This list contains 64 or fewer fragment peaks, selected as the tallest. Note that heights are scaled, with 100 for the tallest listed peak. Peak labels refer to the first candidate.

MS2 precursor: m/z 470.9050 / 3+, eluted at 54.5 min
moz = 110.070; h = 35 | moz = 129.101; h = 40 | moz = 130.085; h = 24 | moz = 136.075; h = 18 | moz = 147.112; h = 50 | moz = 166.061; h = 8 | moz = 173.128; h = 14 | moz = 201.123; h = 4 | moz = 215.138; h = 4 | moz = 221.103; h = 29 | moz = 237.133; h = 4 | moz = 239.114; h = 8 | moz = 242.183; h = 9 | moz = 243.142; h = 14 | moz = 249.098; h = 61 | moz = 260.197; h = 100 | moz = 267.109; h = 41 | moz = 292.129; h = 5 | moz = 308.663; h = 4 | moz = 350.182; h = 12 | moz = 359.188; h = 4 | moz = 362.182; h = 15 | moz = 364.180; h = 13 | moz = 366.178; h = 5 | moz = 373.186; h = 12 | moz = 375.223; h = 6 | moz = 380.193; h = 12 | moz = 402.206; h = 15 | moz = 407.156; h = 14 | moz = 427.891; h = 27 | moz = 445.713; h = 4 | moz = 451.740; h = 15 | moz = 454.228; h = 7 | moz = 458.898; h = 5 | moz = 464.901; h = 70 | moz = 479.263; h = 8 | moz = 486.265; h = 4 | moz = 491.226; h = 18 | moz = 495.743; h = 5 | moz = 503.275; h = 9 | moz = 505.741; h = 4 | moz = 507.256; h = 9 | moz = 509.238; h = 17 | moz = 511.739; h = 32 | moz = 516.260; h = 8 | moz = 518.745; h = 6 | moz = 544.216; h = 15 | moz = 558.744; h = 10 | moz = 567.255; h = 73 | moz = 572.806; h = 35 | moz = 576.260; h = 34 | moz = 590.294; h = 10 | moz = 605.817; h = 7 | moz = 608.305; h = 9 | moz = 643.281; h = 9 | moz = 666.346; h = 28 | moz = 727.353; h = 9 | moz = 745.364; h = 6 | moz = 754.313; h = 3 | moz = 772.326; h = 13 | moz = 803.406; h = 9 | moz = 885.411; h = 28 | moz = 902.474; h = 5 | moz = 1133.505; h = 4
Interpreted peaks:
147.112,y1
260.197,y2
375.223,y3
666.346,y5
803.406,y6
402.206,y6++
902.474,y7
451.740,y7++
516.260,y8++
572.806,y9++
427.891,y10+++
267.109,b2
380.193,b3
509.238,b4
608.305,b5
745.364,b6
373.186,b6++
518.745,b8++
576.260,b9++
130.085,y1-NH3
243.142,y4-H2O++
507.256,y8-H2O++
249.098,b2-H2O
362.182,b3-H2O
491.226,b4-H2O
590.294,b5-H2O
727.353,b6-H2O
364.180,b6-H2O++
445.713,b7-H2O++
1133.505,b9-H2O
567.255,b9-H2O++
239.114,a2
464.901,prec-H2O+++
237.133,internal VH
292.129,internal YQ
366.178,internal EVH
407.156,internal YQD
479.263,internal HLEV
544.216,internal HYQD
110.070,imm. H
136.075,imm. Y
Leading candidate: EHLEVHYQDLK
Posterior probability: 99%
Runners-up: n/a
Molecular formula: C63H95N17O20; Backbone bonds with an ion: 9 of 10; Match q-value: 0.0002; Stretches of unproven order: Y7-Q8

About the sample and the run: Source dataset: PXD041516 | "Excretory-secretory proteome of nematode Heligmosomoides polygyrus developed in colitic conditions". Organism of origin: Heligmosomoides polygyrus bakeri. Enzymatic digestion was performed using trypsin. Mass spectrometer used: LTQ Orbitrap Elite.